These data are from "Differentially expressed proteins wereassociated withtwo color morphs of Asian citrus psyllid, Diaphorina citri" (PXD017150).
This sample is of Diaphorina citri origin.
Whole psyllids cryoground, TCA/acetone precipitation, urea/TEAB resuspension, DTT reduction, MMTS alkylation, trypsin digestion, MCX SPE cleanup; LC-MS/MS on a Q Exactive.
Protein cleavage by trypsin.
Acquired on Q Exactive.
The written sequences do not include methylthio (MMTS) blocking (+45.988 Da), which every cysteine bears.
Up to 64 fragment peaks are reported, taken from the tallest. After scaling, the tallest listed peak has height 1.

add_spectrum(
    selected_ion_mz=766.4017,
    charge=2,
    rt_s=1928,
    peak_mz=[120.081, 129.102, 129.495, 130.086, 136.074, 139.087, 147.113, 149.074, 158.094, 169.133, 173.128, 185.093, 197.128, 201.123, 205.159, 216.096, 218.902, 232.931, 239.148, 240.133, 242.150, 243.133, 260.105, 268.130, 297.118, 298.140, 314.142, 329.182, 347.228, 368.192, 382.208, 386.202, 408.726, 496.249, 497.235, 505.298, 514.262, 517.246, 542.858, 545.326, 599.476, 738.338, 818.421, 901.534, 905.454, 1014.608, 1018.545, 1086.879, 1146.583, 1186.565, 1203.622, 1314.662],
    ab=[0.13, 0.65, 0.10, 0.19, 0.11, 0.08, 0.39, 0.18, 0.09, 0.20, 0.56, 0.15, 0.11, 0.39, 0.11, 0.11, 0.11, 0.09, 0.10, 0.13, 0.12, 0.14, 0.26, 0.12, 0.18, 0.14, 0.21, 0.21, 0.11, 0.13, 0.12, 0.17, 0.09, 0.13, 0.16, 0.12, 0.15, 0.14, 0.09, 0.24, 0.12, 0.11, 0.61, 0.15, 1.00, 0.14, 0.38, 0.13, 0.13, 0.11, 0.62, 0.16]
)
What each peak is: 129.102 is y1-H2O, 130.086 is y1-NH3, 147.113 is y1, 173.128 is a2, 185.093 is internal-SP, 201.123 is b2, 242.150 is internal-LQ, 314.142 is internal-QGQ, 329.182 is b3, 347.228 is y3, 368.192 is b4-H2O, 386.202 is b4, 496.249 is b5-H2O, 497.235 is b5-NH3, 505.298 is y5, 514.262 is b5, 818.421 is y8, 905.454 is y9, 1018.545 is y10, 1203.622 is y12, 1314.662 is y13-NH3
Proposed sequence: SLQGQISPSEASSLK
Assignment confidence: 99%
Modifications: none
Calculated monoisotopic mass: 1530.7890 Da
Taxon: Diaphorina citri
Observed mass: 1530.789 Da
Order taken from the database: S1-L2, P8-E10, A11-S12, S13-L14